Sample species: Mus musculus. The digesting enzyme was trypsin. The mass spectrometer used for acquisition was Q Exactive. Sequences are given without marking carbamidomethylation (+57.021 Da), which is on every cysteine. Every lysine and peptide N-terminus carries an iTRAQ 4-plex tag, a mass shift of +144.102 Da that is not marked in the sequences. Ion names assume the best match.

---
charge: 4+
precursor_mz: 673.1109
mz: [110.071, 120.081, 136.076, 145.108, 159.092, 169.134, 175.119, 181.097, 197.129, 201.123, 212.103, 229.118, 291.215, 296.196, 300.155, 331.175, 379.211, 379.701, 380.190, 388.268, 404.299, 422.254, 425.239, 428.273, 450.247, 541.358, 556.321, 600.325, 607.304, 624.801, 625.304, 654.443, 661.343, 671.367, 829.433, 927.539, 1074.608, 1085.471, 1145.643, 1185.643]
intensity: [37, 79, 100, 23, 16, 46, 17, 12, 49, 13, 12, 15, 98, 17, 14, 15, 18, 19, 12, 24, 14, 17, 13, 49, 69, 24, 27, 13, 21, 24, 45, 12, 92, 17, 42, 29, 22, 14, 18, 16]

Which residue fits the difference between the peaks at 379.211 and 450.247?
The residue mass of alanine (A) is 71.037, which matches the gap of 71.036.

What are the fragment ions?
immonium Y: 136.076
y1: 291.215
b6: 661.343
immonium F: 120.081
b3: 450.247
y2: 428.273
PV internal: 197.129
PV-28 internal: 169.134
b8: 829.433
immonium H: 110.071
y7: 927.539
y3: 541.358
intact tag: 145.108
y8: 1074.608
b2: 379.211
y9: 1145.643
PVV internal: 296.196
a3: 422.254
VE internal: 229.118
VEA internal: 300.155
PVVE internal: 425.239
VE-28 internal: 201.123
PGG internal: 212.103
y4: 654.443
PGGPA internal: 380.190

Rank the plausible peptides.
AYAPGGPAYQPVVEAFGTDILHK (99%)

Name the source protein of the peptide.
Bifunctional coenzyme A synthase (Coasy, Q9DBL7), residues 394 to 416.